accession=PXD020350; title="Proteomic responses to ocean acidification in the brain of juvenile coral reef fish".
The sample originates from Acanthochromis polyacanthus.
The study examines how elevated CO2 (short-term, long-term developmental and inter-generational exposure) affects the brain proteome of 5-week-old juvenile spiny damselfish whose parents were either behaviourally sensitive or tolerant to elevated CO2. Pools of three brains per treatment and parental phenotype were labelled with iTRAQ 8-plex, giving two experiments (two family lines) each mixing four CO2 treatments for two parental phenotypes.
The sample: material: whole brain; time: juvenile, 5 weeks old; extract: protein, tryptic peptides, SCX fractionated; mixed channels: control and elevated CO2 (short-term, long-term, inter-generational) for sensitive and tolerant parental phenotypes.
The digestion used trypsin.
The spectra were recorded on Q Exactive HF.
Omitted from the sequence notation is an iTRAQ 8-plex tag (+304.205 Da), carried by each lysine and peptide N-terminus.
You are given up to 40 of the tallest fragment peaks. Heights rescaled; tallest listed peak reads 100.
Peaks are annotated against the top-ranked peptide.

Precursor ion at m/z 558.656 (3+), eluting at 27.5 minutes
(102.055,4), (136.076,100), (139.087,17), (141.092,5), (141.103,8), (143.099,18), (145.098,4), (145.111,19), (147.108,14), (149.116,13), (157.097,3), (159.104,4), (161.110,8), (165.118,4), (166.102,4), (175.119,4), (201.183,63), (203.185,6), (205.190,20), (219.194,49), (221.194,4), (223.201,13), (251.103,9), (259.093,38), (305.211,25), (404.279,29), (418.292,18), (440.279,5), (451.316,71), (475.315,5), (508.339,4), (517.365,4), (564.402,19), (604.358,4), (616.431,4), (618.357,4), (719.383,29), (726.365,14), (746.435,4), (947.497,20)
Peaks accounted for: 451.316 = y1, 564.402 = y2, 404.279 = b1, 475.315 = b2, 604.358 = b3, 719.383 = b4, 947.497 = b6, 102.055 = Imm-E, 136.076 = Imm-Y, 305.211 = tag ion
Interpretation: VAEDIDYLK
Reliability: 99%
Mods: only the fixed ones
Formula: C62[13C]14H124N16[15N]2O23
Theoretical neutral mass: 1672.9497 Da
Explained intensity: 44%
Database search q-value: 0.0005
Protein match: NADH dehydrogenase [ubiquinone] 1 alpha subcomplex subunit 10, mitochondrial (A0A3Q1EU96)
Residues: 269-277
Organism: Acanthochromis polyacanthus
Stretches of unproven order: I5-D6